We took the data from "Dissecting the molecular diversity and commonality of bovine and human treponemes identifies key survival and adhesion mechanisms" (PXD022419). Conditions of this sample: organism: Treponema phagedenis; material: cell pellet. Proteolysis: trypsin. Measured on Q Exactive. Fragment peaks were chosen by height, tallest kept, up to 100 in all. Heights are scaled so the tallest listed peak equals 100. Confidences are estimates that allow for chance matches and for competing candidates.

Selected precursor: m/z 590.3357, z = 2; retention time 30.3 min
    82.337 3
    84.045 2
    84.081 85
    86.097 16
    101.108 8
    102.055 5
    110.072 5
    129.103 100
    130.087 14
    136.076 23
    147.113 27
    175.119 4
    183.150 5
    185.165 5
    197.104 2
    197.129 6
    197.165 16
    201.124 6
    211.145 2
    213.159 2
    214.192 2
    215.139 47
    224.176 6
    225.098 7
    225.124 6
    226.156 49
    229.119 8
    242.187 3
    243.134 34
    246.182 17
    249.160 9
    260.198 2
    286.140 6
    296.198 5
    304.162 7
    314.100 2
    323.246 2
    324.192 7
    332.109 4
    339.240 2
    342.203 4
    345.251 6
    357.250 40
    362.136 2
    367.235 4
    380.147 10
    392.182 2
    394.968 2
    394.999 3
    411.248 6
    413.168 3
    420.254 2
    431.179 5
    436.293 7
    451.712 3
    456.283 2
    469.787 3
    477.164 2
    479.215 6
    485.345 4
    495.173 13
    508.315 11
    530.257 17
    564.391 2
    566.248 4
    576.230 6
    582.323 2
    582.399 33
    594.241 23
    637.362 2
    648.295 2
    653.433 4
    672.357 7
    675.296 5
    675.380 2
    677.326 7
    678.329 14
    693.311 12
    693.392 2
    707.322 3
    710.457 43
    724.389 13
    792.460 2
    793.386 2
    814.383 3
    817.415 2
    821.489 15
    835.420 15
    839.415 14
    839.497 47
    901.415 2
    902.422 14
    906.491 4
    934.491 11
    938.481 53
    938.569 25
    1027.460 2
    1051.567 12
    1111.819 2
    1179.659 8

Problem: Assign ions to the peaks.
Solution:
- 147.113: y1 +K
- 246.182: y2 +V
- 345.251: y3 +V
- 508.315: y4 +Y
- 637.362: y5 +E
- 724.389: y6 +S
- 839.415: y7 +D
- 938.481: y8 +V
- 1051.567: y9 +I
- 242.187: b2 +KI
- 456.283: b4 +VD
- 672.357: b6 +SE
- 835.420: b7 +Y
- 934.491: b8 +V
- 129.103: y1-H2O
- 130.087: y1-NH3
- 224.176: b2-H2O
- 323.246: b3-H2O
- 817.415: b7-H2O
- 101.108: a1
- 214.192: a2
- 906.491: a8
- 1179.659: prec
- 314.100: DSE-H2O internal
- 332.109: DSE internal
- 362.136: SEY-H2O internal
- 380.147: SEY internal
- 392.182: EYV internal
- 431.179: VDSE internal
- 479.215: SEYV internal
- 495.173: DSEY internal
- 84.045: E-H2O immonium
- 84.081: K-NH3 immonium
- 86.097: L/I immonium
- 102.055: E immonium
- 136.076: Y immonium

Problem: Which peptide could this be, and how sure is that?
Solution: KIVDSEYVVK (0.99)
Apparently also in the isolation window: ELVEGAPKPLK (2+, m/z 590.85): b2 243.134, y2 260.198, b3 342.203, y3 357.250, y4 485.345, y5 582.399, y6 653.433, y7 710.457, y8 839.497, y9 938.569